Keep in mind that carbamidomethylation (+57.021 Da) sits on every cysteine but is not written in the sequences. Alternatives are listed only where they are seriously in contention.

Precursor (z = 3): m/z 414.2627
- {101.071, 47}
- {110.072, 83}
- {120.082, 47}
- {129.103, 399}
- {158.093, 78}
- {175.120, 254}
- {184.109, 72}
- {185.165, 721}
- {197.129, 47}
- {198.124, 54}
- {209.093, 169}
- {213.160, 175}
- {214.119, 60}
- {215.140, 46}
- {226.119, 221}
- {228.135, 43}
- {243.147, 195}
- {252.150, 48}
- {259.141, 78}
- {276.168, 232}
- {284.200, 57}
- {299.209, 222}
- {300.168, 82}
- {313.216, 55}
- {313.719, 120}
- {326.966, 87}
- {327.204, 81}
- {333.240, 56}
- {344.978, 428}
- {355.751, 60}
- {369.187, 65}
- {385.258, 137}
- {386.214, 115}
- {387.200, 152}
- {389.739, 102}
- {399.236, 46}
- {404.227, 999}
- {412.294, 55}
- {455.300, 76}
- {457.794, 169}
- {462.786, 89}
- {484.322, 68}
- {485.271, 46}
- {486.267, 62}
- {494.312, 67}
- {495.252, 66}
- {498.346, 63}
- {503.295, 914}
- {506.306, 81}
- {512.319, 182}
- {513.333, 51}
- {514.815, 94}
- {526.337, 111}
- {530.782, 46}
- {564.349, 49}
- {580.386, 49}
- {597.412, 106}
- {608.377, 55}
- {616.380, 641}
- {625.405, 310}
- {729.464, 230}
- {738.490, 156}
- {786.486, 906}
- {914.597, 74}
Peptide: LVNKGILVQTR - near certain, 99%
Modified residues: none
Theoretical neutral mass: 1239.7663 Da
Mass error: -0.0 ppm
Bond coverage: 10 of 10
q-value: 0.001
From protein: Histone H1t (H1-6, P22492)
Protein's organism: Homo sapiens
Precursor neutral mass: 1239.766 Da
Specificity: one end was not made by the enzyme
Annotated peaks: imm(Q) (101.071), y1-NH3 (158.093), y1 (175.120), a2 (185.165), b2 (213.160), VN internal (214.119), VQ internal (228.135), y4-H2O^2 (243.147), y4^2 (252.150), y2-NH3 (259.141), y2 (276.168), GIL internal (284.200), a3 (299.209), NKG internal (300.168), b3 (327.204), y3-H2O (386.214), y3-NH3 (387.200), VNKG internal (399.236), y3 (404.227), KGIL internal (412.294), b4 (455.300), y8^2 (457.794), a5 (484.322), y4-NH3 (486.267), b5-H2O (494.312), y4 (503.295), y9-NH3^2 (506.306), b5 (512.319), y9^2 (514.815), y10^2 (564.349), a6 (597.412), b6-NH3 (608.377), y5 (616.380), b6 (625.405), y6 (729.464), b7 (738.490), y7 (786.486)

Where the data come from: The sample derives from Homo sapiens. The sample: material: sperm; extract: acid-extracted protamines, gel bands of protamine 1 and 2. Proteolysis was carried out with trypsin. Instrument of acquisition: Orbitrap Fusion Lumos.